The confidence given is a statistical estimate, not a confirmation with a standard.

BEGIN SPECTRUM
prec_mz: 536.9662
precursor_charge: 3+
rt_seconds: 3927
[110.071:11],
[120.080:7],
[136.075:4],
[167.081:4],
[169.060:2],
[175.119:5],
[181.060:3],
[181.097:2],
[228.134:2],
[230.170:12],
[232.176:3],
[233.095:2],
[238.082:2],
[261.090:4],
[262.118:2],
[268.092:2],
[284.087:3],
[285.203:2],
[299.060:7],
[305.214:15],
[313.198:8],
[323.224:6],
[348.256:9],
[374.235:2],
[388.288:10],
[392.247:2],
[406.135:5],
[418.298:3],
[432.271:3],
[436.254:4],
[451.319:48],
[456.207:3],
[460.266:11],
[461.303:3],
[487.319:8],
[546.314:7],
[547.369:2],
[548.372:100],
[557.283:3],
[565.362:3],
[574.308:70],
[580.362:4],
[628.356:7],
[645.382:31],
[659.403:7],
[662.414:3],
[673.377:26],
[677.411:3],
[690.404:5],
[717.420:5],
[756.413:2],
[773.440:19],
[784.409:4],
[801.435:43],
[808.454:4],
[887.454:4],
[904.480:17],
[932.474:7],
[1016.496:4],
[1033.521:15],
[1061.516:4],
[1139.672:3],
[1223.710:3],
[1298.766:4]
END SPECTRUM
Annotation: y1 +K[TMTpro] (451.319), y2 +P (548.372), y3 +E (677.411), y4 +M (808.454), b3 +RGV (313.198), b4 +F (460.266), b5 +N (574.308), b6 +V (673.377), b7 +Q (801.435), b8 +M (932.474), b9 +E (1061.516), y3-H2O (659.403), b5-NH3 (557.283), b7-NH3 (784.409), a3 (285.203), a4 (432.271), a5 (546.314), a6 (645.382), a7 (773.440), a8 (904.480), a9 (1033.521), VQ internal (228.134), ME-CO internal (233.095), ME internal (261.090), FN internal (262.118), imm(F) (120.080), cleaved tag (305.214)
Proposed peptides: {"RGVFNVQMEPK[TMTpro]": "99%"}
Chemical formula: C65[13C]7H118N18[15N]2O19S | Calculated mass: 1607.8778 Da | Mass error: -0.7 ppm | Share of listed intensity explained: 74% | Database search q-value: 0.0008 | Species: Mus musculus | Order taken from the database: R1-V3

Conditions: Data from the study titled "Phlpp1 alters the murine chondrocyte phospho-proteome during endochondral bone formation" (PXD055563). The origin of the sample is Mus musculus. The sample: material: chondrocytes; extract: total protein (unenriched); fraction: 03. The protein sample was treated with trypsin for digestion. Spectra were acquired on Orbitrap Fusion Lumos.